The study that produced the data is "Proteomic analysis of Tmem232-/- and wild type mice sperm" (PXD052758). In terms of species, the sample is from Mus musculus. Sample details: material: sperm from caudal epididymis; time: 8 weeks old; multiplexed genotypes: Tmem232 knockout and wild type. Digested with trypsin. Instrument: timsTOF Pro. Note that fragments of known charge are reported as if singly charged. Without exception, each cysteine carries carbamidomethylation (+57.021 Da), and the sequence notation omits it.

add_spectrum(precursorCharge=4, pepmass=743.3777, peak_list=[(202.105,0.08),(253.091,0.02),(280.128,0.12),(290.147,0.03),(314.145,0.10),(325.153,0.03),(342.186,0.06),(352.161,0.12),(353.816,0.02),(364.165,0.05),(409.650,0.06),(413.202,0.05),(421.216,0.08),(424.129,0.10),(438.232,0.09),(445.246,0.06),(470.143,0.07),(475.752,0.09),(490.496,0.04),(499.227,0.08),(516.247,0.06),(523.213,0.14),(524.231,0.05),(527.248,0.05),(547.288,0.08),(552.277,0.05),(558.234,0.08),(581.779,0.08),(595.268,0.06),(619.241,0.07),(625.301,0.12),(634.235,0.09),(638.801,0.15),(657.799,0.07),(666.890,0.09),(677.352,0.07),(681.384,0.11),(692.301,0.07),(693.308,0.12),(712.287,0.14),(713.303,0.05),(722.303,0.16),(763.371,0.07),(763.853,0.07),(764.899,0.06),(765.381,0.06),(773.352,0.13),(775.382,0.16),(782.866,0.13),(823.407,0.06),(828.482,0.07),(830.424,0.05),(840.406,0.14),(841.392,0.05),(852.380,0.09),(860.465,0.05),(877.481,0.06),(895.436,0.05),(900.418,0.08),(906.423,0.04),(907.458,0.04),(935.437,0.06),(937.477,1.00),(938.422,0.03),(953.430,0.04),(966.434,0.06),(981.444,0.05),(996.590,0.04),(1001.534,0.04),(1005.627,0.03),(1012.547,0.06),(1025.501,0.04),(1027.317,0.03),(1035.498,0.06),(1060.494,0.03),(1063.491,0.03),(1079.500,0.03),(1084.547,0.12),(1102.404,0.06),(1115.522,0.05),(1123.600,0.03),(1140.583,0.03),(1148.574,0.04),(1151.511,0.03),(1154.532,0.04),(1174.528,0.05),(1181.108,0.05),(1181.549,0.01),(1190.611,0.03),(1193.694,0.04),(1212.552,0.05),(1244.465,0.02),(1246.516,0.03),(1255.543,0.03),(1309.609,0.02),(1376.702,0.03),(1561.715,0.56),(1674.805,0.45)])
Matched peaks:
253.09  b2
352.16  b3
499.23  b4
657.80  b11-H2O(2+)
692.30  internal-PNDDLH
693.31  b12-H2O(2+)
775.38  b6
823.41  y7-NH3
840.41  y7
937.48  y8
1084.55  y9
1561.72  b14
1674.81  b15
Best match: DHVFIYFTDHGATGILVFPNDDLHVK
Assignment confidence: 90%
Modifications: none
Elemental formula: C139H200N34O39
Error: +3.5 ppm
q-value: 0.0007
Organism: Mus musculus